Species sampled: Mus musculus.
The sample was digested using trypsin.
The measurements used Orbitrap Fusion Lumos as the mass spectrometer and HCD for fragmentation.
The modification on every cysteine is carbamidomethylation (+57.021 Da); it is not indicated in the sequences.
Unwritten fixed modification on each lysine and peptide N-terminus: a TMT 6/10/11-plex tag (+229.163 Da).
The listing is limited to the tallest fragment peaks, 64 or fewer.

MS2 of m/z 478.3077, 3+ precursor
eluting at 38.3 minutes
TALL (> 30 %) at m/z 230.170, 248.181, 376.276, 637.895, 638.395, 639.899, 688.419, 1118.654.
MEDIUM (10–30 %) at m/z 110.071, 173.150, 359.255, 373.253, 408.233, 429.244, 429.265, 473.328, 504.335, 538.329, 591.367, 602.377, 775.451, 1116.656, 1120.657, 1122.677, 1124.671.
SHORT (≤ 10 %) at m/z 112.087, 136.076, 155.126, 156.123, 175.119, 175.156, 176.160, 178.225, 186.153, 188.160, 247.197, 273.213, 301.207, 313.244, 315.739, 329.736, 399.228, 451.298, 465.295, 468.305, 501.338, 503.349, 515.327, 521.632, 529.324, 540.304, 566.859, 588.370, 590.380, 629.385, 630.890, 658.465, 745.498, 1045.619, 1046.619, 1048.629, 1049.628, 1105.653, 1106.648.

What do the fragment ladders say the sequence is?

Precursor (3+) at m/z 478.3077: neutral mass 1431.901 Da.

y ladder (C-terminus first), start = water + proton (19.018):
y1 376.276: +357.258 = K(+229.16)
y2 504.335: +128.059 = Q
y3 591.367: +87.032 = S
y4 688.419: +97.052 = P
y5 775.451: +87.032 = S
Beyond the last y ion, up to the whole peptide (MH+): 657.46 = a gap that could be A + K(+229.16), after taking off the terminal +229.16

The b series is read from the N-terminus and starts from a proton (1.007):
b1 301.207: +300.200 = A with the terminal +229.16
b2 658.465: +357.258 = K(+229.16)
b3 745.498: +87.033 = S

Calculated mass 1431.902 Da; matched peptide AKSPSQK.

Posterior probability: 99%
Peak assignments: 230.170: tag ion, 688.419: y4, 376.276: y1, 775.451: y5, 373.253: b3++, 504.335: y2, 591.367: y3, 566.859: y6++, 301.207: b1, 329.736: b2++, 273.213: a1, 529.324: b6++, 629.385: int(KSPS), 465.295: b5++, 658.465: b2, 745.498: b3